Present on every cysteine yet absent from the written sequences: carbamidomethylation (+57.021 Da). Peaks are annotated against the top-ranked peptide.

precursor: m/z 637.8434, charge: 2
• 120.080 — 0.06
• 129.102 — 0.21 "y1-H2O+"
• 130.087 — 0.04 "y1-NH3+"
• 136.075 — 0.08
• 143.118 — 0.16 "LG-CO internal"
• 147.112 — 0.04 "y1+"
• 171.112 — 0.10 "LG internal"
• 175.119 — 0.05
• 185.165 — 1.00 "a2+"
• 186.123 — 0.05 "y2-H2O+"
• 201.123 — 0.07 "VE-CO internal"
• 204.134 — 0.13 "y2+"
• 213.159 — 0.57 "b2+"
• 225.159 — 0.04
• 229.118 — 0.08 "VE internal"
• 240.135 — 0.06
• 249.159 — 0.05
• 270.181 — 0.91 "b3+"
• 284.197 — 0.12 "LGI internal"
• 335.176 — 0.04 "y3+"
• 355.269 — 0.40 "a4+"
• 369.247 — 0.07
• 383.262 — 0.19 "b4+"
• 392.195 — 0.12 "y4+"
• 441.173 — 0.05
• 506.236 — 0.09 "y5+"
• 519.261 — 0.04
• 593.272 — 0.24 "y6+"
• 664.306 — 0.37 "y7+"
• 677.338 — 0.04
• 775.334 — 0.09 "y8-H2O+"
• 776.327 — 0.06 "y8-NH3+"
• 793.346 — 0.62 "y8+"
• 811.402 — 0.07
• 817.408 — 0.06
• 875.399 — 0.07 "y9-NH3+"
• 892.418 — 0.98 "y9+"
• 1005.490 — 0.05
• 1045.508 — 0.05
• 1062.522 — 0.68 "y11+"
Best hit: VLGIVEASNGMGK, 99%
Modified residues: none
Calculated monoisotopic mass: 1273.6700 Da
Precursor mass error: +1.7 ppm
Protein's organism: Bacillus atrophaeus
Precursor neutral mass: 1273.672 Da
Residues whose order the peaks leave open: V1-L2

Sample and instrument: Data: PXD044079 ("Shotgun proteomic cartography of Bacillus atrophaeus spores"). Species of origin: Bacillus atrophaeus ATCC 9372. The digest was prepared with trypsin. Acquired on Q Exactive HF.